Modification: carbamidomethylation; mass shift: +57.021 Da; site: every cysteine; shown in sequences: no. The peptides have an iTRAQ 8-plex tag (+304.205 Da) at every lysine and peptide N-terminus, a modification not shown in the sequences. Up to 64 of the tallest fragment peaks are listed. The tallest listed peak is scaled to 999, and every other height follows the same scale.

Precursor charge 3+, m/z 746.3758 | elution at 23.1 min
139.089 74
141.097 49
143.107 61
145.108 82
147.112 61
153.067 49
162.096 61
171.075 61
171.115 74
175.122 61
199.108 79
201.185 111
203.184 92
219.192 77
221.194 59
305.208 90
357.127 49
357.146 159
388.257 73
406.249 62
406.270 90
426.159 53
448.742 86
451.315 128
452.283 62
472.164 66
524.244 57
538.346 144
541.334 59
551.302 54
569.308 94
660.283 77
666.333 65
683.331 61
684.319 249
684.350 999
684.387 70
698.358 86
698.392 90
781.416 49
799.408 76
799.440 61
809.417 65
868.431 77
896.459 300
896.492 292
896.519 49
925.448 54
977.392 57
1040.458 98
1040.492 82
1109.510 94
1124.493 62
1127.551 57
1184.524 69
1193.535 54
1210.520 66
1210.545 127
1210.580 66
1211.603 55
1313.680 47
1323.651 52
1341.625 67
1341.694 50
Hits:
- TYDPSGDSTLPTCSK | 99%
Molecular formula: C81[13C]14H153N23[15N]2O34S; Theoretical neutral mass: 2236.1143 Da; Mass error: -3.9 ppm; Intensity explained: 43%; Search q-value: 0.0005; Taxon: Felis catus; Order taken from the database: T1-D3, S8-L10
Marked peaks: 451.32 is y_1; 538.35 is y_2; 698.39 is y_3; 799.44 is y_4; 896.49 is y_5; 448.74 is y_5++; 684.35 is b_3; 781.42 is b_4; 868.43 is b_5; 925.45 is b_6; 1040.49 is b_7; 1341.63 is b_10; 551.30 is b_2-H2O; 666.33 is b_3-H2O; 1109.51 is b_8-H2O; 1210.55 is b_9-H2O; 1323.65 is b_10-H2O; 541.33 is a_2; 199.11 is int PT

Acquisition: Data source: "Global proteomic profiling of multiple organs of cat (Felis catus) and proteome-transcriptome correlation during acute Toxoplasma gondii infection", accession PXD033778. Sample species: Felis catus. Recorded for this sample: time: 7 days post-infection. Cleaved with trypsin. The peptides were measured on TripleTOF 5600.